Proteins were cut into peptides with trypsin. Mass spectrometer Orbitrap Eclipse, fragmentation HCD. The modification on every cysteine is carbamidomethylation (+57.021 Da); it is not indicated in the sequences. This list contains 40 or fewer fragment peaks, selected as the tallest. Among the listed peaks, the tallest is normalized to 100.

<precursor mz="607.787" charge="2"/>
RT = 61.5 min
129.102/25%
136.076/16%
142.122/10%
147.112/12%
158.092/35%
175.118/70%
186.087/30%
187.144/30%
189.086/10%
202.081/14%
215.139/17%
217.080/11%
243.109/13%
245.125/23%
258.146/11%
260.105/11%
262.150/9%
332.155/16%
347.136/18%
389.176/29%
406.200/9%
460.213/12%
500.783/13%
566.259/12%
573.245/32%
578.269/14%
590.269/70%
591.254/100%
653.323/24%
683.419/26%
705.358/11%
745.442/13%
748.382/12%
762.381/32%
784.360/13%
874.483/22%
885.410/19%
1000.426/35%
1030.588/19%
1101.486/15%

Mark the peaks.
y1 175.118; y5 653.323; y6 784.360; y7 885.410; y9 1101.486; b2 215.139; y1-NH3 158.092; a2 187.144

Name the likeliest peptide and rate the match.
LTDTMTFTER
Match probability: 0.99

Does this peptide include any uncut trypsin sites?
No missed cleavages.